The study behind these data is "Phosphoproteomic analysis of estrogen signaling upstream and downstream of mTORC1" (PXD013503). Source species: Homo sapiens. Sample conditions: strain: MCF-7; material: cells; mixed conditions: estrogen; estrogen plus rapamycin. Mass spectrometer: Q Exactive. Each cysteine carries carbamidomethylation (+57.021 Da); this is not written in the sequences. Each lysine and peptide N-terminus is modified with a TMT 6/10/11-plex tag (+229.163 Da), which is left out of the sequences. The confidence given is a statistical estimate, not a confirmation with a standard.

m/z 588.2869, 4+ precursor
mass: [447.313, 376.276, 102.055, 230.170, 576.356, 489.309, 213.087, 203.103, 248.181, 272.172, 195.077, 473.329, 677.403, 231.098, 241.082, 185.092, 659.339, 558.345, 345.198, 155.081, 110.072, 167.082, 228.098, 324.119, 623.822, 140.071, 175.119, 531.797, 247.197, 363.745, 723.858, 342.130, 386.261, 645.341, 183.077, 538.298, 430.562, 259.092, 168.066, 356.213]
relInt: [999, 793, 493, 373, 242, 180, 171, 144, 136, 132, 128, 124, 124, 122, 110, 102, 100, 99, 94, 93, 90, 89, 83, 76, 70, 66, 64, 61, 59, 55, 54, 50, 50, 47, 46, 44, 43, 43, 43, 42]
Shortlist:
1. DSSKGEDS[Phospho]AEETEAK	65%
2. DS[Phospho]SKGEDSAEETEAK	20%
3. DSS[Phospho]KGEDSAEETEAK	15%
The doubt is over which residue is modified.
Protein match: Interleukin enhancer-binding factor 3 (ILF3, Q12906)
Residues: 475-489
Neutral mass: 2349.118 Da
Matched peaks for the leading candidate: immonium E at 102.055; int(ET-CO) at 203.103; int(ET-H2O) at 213.087; tag ion at 230.170; int(ET) at 231.098; int(EE-H2O) at 241.082; int(EE) at 259.092; b1 at 345.198; y1 at 376.276; y2 at 447.313; b6++ at 531.797; y3-H2O at 558.345; y3 at 576.356; b8-H3PO4++ at 623.822; b9-H3PO4++ at 659.339; y4 at 677.403; b10-H3PO4++ at 723.858